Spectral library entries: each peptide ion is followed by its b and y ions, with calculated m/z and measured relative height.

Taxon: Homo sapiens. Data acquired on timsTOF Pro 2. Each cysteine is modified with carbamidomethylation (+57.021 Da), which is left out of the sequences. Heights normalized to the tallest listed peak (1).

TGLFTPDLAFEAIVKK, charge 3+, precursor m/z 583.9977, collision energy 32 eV
(272.16 0.728) <b(3)>
(275.21 0.502) <y(2)>
(374.28 0.352) <y(3)>
(417.76 0.535) <y(7) 2+>
(419.23 0.239) <b(4)>
(453.28 0.502) <y(8) 2+>
(487.36 0.427) <y(4)>
(509.82 0.629) <y(9) 2+>
(520.28 0.385) <b(5)>
(558.40 0.690) <y(5)>
(567.33 0.474) <y(10) 2+>
(615.86 0.460) <y(11) 2+>
(617.33 0.230) <b(6)>
(666.38 0.812) <y(12) 2+>
(687.44 1.000) <y(6)>
(732.36 0.296) <b(7)>
(739.92 0.502) <y(13) 2+>
(824.97 0.371) <y(15) 2+>
(834.51 0.347) <y(7)>
(845.44 0.517) <b(8)>
(905.55 0.615) <y(8)>
(916.48 0.272) <b(9)>
(1018.63 0.258) <y(9)>
(1063.55 0.469) <b(10)>
(1133.66 0.343) <y(10)>
(1230.71 0.230) <y(11)>

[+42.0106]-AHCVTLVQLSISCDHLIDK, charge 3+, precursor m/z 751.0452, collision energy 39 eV
(251.11 0.575) <b(2)>
(375.22 0.452) <y(3)>
(411.14 0.352) <b(3)>
(450.72 0.637) <y(7) 2+>
(494.23 0.732) <y(8) 2+>
(510.21 0.402) <b(4)>
(532.78 0.631) <b(9) 2+>
(594.29 1.000) <y(10) 2+>
(611.26 0.575) <b(5)>
(625.37 0.793) <y(5)>
(650.83 0.480) <y(11) 2+>
(714.86 0.374) <y(12) 2+>
(724.34 0.285) <b(6)>
(740.39 0.749) <y(6)>
(823.41 0.464) <b(7)>
(882.41 0.625) <b(15) 2+>
(900.42 0.810) <y(7)>
(951.47 0.140) <b(8)>
(987.46 0.989) <y(8)>
(1064.56 0.224) <b(9)>
(1100.54 0.050) <y(9)>
(1151.59 0.268) <b(10)>
(1187.57 0.475) <y(10)>
(1300.66 0.676) <y(11)>

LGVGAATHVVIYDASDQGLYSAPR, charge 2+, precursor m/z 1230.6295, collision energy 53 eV
(806.45 0.827) <b(9)>
(905.52 0.413) <b(10)>
(1018.60 0.147) <b(11)>
(1093.53 0.120) <y(10)>
(1279.59 1.000) <y(12)>
(1296.69 0.827) <b(13)>
(1367.73 0.626) <b(14)>
(1442.65 0.773) <y(13)>

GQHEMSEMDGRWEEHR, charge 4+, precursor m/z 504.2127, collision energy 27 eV
(312.18 0.459) <y(2)>
(323.15 0.454) <b(3)>
(441.22 0.328) <y(3)>
(452.19 0.443) <b(4)>
(485.24 0.656) <y(7) 2+>
(542.75 1.000) <y(8) 2+>
(570.26 0.049) <y(4)>
(583.23 0.202) <b(5)>
(608.27 0.465) <y(9) 2+>
(670.26 0.388) <b(6)>
(672.79 0.454) <y(10) 2+>
(716.31 0.568) <y(11) 2+>
(756.34 0.672) <y(5)>
(781.83 0.377) <y(12) 2+>
(799.30 0.219) <b(7)>
(846.35 0.623) <y(13) 2+>

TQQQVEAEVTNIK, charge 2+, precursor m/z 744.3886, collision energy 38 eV
(486.23 0.684) <b(4)>
(585.30 0.772) <b(5)>
(774.44 0.947) <y(7)>
(903.48 1.000) <y(8)>
(1002.55 0.825) <y(9)>
(1130.61 0.825) <y(10)>

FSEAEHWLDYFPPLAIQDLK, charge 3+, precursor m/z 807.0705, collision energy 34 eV
(375.22 0.111) <y(3)>
(449.27 0.326) <y(8) 2+>
(497.80 1.000) <y(9) 2+>
(503.28 0.251) <y(4)>
(564.23 0.135) <b(5)>
(571.33 0.487) <y(10) 2+>
(616.37 0.270) <y(5)>
(639.77 0.236) <b(10) 2+>
(687.40 0.220) <y(6)>
(701.29 0.210) <b(6)>
(713.31 0.132) <b(11) 2+>
(761.84 0.023) <b(12) 2+>
(800.49 0.241) <y(7)>
(866.90 0.324) <b(14) 2+>
(887.37 0.145) <b(7)>
(897.54 0.210) <y(8)>
(902.42 0.399) <b(15) 2+>
(994.59 0.845) <y(9)>
(1000.45 0.184) <b(8)>
(1028.53 0.220) <y(17) 2+>
(1115.48 0.161) <b(9)>
(1136.57 0.179) <y(19) 2+>
(1141.66 0.067) <y(10)>
(1278.54 0.168) <b(10)>
(1304.72 0.153) <y(11)>
(1419.75 0.124) <y(12)>
(1425.61 0.114) <b(11)>